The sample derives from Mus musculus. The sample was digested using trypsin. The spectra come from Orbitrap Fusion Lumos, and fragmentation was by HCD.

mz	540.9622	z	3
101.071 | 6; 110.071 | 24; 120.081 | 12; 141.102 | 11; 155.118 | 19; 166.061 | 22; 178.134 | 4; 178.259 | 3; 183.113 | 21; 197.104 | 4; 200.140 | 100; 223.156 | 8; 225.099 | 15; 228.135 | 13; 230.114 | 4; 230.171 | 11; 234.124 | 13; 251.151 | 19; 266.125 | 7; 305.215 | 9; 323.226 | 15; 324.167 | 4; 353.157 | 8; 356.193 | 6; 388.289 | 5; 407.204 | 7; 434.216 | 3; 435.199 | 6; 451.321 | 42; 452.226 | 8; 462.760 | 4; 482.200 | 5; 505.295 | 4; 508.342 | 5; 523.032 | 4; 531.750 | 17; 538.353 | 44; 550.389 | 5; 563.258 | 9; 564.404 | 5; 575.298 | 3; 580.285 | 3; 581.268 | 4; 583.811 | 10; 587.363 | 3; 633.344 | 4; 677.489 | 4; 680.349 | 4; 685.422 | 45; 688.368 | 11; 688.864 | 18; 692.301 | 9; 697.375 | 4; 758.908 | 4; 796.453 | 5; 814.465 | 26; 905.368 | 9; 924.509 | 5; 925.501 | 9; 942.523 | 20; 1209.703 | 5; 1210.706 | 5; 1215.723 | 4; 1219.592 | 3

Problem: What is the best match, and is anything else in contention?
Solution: NIQVSHQEFSK[+304.2071] [99%]

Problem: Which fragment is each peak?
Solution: y1 451.321, y2 538.353, y3 685.422, y4 814.465, y5 942.523, y7^2 583.811, y8^2 633.344, y9^2 697.375, b2 228.135, b3 356.193, y4-H2O 796.453, y5-H2O 924.509, y5-NH3 925.501, y5-H2O^2 462.760, y7-NH3^2 575.298, y9-H2O^2 688.368, y9-NH3^2 688.864, a2 200.140, internal-SH-CO 197.104, internal-SH 225.099, internal-HQ 266.125, internal-VSH 324.167, internal-SHQ 353.157, internal-QVSH 452.226, internal-SHQE 482.200, imm. Q 101.071, imm. H 110.071, imm. F 120.081, cleaved tag 305.215

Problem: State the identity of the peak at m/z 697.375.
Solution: Peak m/z 697.375 -> y9^2: the last 9 residues (QVSHQEFSK), charge 2+.

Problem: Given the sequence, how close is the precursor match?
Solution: Error +3.4 ppm vs. calculated m/z 540.9603.